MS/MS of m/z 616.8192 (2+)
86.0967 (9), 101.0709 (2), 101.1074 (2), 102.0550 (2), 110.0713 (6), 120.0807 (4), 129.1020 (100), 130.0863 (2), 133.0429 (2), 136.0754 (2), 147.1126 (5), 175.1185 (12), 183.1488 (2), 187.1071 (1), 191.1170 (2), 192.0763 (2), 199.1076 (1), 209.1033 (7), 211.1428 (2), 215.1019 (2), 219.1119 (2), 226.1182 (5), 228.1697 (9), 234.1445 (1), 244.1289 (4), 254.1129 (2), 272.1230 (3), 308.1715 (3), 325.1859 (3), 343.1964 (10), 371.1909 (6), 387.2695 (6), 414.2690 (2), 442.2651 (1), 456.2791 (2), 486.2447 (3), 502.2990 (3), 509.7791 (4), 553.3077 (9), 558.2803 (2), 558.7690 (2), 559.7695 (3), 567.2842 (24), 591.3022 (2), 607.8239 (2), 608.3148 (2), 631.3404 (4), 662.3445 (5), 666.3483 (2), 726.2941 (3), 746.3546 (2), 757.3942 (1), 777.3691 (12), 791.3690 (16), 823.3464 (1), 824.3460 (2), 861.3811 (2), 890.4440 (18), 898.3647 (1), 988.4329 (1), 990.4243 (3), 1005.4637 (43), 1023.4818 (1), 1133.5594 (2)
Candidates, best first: {"VKDVC(+57.02)EDLVR": 0.99}
PTMs: carbamidomethylation on C5
Share of listed intensity explained: 45%
Bond coverage: 8 of 9
Organism: Homo sapiens
Residues whose order the peaks leave open: L8-V9
Peaks accounted for: y8 (1005.4637), y9++ (567.2842), y7 (890.4440), y6 (791.3690), y1 (175.1185), b3 (343.1964), b2 (228.1697), imm L/I (86.0967), y3 (387.2695), int KD (244.1289), y5 (631.3404), y4 (502.2990), b3-H2O (325.1859), y9-NH3++ (558.7690), b2-NH3 (211.1428), y9 (1133.5594), imm E (102.0550), y9-H2O++ (558.2803), imm K (101.1074), a4 (414.2690), int DV (215.1019), imm C(cam) (133.0429), y8-NH3 (988.4329), b4 (442.2651), int DV-CO (187.1071)

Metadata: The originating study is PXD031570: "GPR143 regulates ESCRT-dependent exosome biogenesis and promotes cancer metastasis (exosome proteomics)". Organism(s): Homo sapiens. Recorded for this sample: strain: MCF7; material: exosomes. The peptides were measured on Q Exactive.